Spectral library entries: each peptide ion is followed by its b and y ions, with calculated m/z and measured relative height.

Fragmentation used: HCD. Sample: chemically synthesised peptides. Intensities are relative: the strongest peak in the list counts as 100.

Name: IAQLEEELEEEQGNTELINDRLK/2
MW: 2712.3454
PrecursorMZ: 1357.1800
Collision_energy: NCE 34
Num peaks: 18
185.13 24 b2
313.19 100 b3
416.30 61 y3
555.31 17 b5
645.37 79 y5
684.36 34 b6
758.45 34 y6
813.40 34 b7
871.54 51 y7
926.48 20 b8
1000.58 20 y8
1055.53 16 b9
1272.69 75 y11
1400.75 43 y12
1529.79 36 y13
1658.83 39 y14
1787.88 29 y15
1900.96 34 y16

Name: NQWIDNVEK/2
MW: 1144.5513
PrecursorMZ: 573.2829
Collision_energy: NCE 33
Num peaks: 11
147.11 24 y1
243.11 59 b2
276.16 26 y2
375.22 11 y3
429.19 18 b3
489.27 26 y4
542.27 2 b4
604.29 66 y5
717.38 91 y6
903.46 100 y7
1031.52 4 y8

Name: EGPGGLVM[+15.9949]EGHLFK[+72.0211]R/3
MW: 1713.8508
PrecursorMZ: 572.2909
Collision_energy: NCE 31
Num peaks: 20
175.12 52 y1
187.07 35 b2
341.15 2 b4
375.24 10 y2
415.24 16 y6^2
479.76 7 y7^2
511.25 6 b6
522.30 44 y3
553.28 63 y8^2
602.81 77 y9^2
635.39 28 y4
659.35 2 y10^2
687.86 54 y11^2
716.37 100 y12^2
757.35 8 b8
764.90 22 y13^2
772.45 8 y5
829.47 26 y6
958.51 26 y7
1105.55 10 y8

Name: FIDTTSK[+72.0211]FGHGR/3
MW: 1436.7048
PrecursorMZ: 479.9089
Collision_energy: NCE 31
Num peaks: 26
175.12 27 y1
213.61 1 y4^2
232.14 48 y2
261.16 34 b2
287.15 7 y5^2
369.20 28 y3
376.19 9 b3
387.21 18 y6^2
426.22 83 y4
430.72 37 y7^2
433.22 1 b7^2
477.23 2 b4
481.25 56 y8^2
506.75 1 b8^2
531.77 35 y9^2
535.26 1 b9^2
573.29 100 y5
589.28 95 y10^2
645.83 18 y11^2
773.41 43 y6
860.44 62 y7
865.43 1 b7
961.48 35 y8
1062.53 3 y9
1069.52 1 b9
1177.56 2 y10